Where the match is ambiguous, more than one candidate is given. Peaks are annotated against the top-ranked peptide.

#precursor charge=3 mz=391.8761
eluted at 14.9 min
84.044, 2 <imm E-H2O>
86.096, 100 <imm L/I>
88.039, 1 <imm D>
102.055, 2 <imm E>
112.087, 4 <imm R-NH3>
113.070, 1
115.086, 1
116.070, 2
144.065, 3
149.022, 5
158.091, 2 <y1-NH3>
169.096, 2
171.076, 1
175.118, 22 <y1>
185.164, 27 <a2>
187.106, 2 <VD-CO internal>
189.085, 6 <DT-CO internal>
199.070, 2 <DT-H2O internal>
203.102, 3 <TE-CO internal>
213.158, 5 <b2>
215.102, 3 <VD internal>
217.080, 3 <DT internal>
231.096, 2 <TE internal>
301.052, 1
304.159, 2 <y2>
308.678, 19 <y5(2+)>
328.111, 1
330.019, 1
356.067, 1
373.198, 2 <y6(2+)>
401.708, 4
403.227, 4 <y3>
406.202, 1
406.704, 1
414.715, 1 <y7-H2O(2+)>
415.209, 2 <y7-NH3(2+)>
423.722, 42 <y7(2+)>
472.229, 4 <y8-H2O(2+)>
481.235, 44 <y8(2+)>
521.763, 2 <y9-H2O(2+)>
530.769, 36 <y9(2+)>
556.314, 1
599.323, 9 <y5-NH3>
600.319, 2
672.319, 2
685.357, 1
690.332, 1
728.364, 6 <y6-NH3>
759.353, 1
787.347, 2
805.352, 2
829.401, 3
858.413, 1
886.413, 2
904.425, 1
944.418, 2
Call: IVDTEGRVER (very high)
Mods: none; Matched intensity: 88%; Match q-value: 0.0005; Source protein: Large ribosomal subunit protein bL31 (rpmE, A0A0K2G8I7); Species: Nitrospira moscoviensis; Residues whose order the peaks leave open: G6-R7

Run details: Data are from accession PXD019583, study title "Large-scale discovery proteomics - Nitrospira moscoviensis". Biological source: Nitrospira moscoviensis. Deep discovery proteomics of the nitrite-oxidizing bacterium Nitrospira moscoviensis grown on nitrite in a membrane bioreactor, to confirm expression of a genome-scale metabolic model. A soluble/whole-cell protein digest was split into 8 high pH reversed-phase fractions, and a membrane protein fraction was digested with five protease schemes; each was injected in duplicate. Conditions of this sample: run type: fraction series; strain: M-1; genome: NZ_CP011801.1; material: cells; medium: NOB mineral salts medium with nitrite; setting: membrane bioreactor, steady state; extract: soluble protein fraction, high pH reversed-phase fractionated; fraction: high pH fraction 1. Proteolysis: trypsin. Acquired on Q Exactive.